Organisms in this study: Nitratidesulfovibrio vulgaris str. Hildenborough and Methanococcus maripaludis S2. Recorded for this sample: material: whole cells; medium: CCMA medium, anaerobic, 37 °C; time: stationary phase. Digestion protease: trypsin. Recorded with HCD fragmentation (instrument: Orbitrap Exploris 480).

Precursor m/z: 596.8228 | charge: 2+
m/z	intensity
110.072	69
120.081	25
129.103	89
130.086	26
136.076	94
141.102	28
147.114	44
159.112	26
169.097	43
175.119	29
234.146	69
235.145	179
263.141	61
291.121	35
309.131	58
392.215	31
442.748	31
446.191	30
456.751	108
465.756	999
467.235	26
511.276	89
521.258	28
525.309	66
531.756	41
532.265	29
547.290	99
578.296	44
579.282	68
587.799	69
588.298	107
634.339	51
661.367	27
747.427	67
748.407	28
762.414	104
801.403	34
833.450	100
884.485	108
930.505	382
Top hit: VYPATSRPSSK
Estimated confidence: 99%
Competing matches: n/a
PTMs: none
Molecular formula: C52H85N15O17
Precursor error: +5.2 ppm
Share of listed intensity explained: 67%
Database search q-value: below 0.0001
Protein match: TPR domain protein (DVU_2070, Q72AC7)
Measured neutral mass: 1191.631 Da
Annotated peaks: y1-18 = 129.103, y1-17 = 130.086, Y immonium = 136.076, int. PA-28 = 141.102, y1 = 147.114, int. PA = 169.097, y2 = 234.146, a2 = 235.145, b2 = 263.141, y9-18^2+ = 456.751, y9^2+ = 465.756, y10^2+ = 547.290, y6 = 661.367, y7 = 762.414, y8 = 833.450, y9 = 930.505